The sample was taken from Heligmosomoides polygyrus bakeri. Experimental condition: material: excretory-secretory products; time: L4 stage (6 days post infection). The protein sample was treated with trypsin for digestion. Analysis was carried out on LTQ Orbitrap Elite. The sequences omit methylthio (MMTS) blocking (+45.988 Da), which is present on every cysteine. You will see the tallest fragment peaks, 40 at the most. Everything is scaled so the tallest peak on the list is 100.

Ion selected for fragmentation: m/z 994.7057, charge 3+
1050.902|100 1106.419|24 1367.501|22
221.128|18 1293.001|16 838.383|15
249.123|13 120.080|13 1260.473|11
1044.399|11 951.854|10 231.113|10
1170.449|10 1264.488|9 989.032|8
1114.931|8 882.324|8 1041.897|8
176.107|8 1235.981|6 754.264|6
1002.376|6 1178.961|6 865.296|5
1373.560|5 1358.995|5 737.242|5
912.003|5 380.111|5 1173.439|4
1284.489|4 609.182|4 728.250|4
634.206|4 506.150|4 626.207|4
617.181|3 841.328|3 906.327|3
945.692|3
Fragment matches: y20++ = 1050.902, y21-NH3++ = 1106.419, y26++ = 1367.501, a2 = 221.128, y25++ = 1293.001, y8 = 838.383, b2 = 249.123, F immonium = 120.080, y12 = 1260.473, y10 = 1044.399, y18++ = 951.854, b2-H2O = 231.113, y22-NH3++ = 1170.449, y24++ = 1264.488, precursor-NH3+++ = 989.032, y21++ = 1114.931, b8 = 882.324, y20-H2O++ = 1041.897, y23++ = 1235.981, b7 = 754.264, y19++ = 1002.376, y22++ = 1178.961, b8-NH3 = 865.296, y13 = 1373.560, y26-NH3++ = 1358.995, b7-NH3 = 737.242, y26+++ = 912.003, b3-H2O = 380.111, y11 = 1173.439, y25-NH3++ = 1284.489, b6-NH3 = 609.182, b6 = 626.207, y27+++ = 945.692
Possible sequences: {"FTCGGNQQPTGGCHELSEGCPSGSTCIK": 0.99}
Mods: only the fixed ones; Molecular formula: C116H184N34O42S8; Error: -4.0 ppm; Explained intensity: 93%